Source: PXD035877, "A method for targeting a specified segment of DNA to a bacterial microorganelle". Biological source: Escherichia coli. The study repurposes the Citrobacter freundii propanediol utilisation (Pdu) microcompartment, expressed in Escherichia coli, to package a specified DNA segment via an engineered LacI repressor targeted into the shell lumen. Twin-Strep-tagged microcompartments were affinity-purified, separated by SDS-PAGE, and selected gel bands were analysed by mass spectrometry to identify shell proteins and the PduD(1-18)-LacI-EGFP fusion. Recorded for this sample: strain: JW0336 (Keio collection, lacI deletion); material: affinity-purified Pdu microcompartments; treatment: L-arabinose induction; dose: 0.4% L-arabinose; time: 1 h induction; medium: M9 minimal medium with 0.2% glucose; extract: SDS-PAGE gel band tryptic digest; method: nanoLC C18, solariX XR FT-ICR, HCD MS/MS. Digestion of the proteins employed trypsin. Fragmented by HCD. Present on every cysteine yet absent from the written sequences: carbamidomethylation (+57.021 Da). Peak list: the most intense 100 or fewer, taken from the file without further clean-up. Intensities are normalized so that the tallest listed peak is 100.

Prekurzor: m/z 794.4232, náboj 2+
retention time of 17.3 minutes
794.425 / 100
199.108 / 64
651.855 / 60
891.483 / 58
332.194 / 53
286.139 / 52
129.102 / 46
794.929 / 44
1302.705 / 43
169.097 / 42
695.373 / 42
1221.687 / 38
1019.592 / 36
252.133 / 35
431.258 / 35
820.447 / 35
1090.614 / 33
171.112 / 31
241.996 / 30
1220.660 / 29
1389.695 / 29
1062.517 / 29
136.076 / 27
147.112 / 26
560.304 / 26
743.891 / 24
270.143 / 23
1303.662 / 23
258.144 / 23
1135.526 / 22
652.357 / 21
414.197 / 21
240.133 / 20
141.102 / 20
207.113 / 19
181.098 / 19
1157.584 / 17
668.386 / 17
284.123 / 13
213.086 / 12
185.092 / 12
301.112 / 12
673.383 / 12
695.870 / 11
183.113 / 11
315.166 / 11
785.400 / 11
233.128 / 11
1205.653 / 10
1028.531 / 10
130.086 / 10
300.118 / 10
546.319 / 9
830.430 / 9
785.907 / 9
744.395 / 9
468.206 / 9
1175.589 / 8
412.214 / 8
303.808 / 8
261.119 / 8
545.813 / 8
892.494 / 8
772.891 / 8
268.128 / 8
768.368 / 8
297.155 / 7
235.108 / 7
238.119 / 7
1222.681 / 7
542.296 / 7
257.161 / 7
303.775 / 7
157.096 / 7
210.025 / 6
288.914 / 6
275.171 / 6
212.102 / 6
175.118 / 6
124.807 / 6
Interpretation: TPSPDAKAFIEVGQK, almost certain
PTMs: none
Theoretical neutral mass: 1586.8304 Da
Precursor mass error: +0.9 ppm
Bonds covered: 14 of 14
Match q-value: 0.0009
Protein: Biotin carboxyl carrier protein of acetyl-CoA carboxylase (accB, P0ABE0)
Location: 94-108
Species: Escherichia coli
Neutral mass: 1586.832 Da
Fragment annotation: 147.11 (y1), 275.17 (y2), 332.19 (y3), 431.26 (y4), 560.30 (y5), 673.38 (y6), 820.45 (y7), 891.48 (y8), 1019.59 (y9), 1090.61 (y10), 545.81 (y10²⁺), 1205.65 (y11), 1302.71 (y12), 651.86 (y12²⁺), 695.37 (y13²⁺), 743.89 (y14²⁺), 199.11 (b2), 286.14 (b3), 1028.53 (b10), 1157.58 (b11), 129.10 (y1-H2O), 130.09 (y1-NH3), 257.16 (y2-H2O), 315.17 (y3-NH3), 542.30 (y5-H2O), 181.10 (b2-H2O), 268.13 (b3-H2O), 171.11 (a2), 258.14 (a3), 785.40 (precursor-H2O²⁺), 794.43 (precursor²⁺), 157.10 (internal VG), 185.09 (internal PS), 213.09 (internal PD), 284.12 (internal PDA), 300.12 (internal SPD), 414.20 (internal EVGQ), 468.21 (internal PSPDA), 546.32 (y10²⁺ 13C), 652.36 (y12²⁺ 13C), 695.87 (y13²⁺ 13C), 744.40 (y14²⁺ 13C), 785.91 (precursor-H2O²⁺ 13C), 794.93 (precursor²⁺ 13C), 892.49 (y8 13C)